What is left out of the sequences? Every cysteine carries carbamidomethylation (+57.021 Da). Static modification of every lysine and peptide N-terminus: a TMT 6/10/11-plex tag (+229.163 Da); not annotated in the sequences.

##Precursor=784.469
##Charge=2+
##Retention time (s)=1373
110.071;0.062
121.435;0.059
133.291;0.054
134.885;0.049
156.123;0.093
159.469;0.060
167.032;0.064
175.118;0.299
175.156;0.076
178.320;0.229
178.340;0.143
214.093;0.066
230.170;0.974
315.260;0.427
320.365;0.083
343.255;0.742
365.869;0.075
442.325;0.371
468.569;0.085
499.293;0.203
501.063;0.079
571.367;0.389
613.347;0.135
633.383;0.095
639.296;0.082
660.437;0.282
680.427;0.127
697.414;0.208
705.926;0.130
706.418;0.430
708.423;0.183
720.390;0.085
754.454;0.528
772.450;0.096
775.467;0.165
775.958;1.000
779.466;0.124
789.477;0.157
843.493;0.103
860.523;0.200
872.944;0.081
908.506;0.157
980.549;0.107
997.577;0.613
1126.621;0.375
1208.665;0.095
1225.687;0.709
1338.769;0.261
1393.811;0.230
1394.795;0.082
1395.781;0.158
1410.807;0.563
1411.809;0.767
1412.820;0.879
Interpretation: IVEHAEKQR 99%
Molecular formula: C63[13C]8H120N18[15N]2O19 | Calculated mass: 1566.9248 Da | Share of listed intensity explained: 62% | Bond coverage: 8 of 8 | Taxon: Homo sapiens | Residues whose order the peaks leave open: none
Annotated peaks:
775.958 → parent-NH3²⁺
230.170 → intact tag
343.255 → b1
1225.687 → y8
997.577 → y6
315.260 → a1
571.367 → b3
1126.621 → y7
442.325 → b2
175.118 → y1
660.437 → y3
1393.811 → b8
697.414 → b8²⁺
499.293 → y6²⁺
860.523 → y5
708.423 → b4
775.467 → parent-H2O²⁺
789.477 → y4
908.506 → b6
613.347 → y8²⁺
680.427 → a4
779.466 → b5
980.549 → y6-NH3
843.493 → y5-NH3
772.450 → y4-NH3
633.383 → b7²⁺
1208.665 → y8-NH3
110.071 → immonium H

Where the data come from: The sample was taken from Homo sapiens. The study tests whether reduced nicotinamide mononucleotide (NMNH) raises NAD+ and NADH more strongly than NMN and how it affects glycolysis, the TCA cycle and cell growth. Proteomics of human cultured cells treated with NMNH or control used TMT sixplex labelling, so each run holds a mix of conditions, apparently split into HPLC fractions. For digestion, trypsin was used. Mass spectrometer: Orbitrap Fusion Lumos. Fragmentation method: HCD.